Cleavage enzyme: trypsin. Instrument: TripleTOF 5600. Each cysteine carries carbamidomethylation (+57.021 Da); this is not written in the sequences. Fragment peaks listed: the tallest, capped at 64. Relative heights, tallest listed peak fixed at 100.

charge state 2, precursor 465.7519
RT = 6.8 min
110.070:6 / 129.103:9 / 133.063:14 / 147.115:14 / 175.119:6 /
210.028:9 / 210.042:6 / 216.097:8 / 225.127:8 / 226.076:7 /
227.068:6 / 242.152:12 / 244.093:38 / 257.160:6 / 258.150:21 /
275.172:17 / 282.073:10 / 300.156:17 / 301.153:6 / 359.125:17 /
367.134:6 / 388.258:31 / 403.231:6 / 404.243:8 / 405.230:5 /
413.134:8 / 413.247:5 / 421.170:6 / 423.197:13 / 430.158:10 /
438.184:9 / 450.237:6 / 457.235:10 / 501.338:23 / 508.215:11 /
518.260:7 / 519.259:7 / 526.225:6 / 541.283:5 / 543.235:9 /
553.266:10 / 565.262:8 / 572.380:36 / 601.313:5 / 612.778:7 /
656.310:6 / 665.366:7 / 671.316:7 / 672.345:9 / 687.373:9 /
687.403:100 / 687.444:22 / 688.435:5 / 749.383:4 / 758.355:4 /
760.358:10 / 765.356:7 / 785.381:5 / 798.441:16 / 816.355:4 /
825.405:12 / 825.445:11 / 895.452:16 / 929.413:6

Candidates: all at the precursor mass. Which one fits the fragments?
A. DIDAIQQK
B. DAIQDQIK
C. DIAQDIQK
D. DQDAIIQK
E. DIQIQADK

Option D.

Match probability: 0.99
Peak assignments:
mz,ion
687.403,y6
244.093,b2
572.380,y5
388.258,y3
501.338,y4
258.150,y2-NH3
359.125,b3
300.156,internal DAI
275.172,y2
798.441,y7-NH3
147.115,y1
242.152,internal IQ
457.235,parent-NH3++
430.158,b4
543.235,b5
129.103,y1-H2O
413.134,b4-NH3
216.097,a2
227.068,b2-NH3
257.160,y2-H2O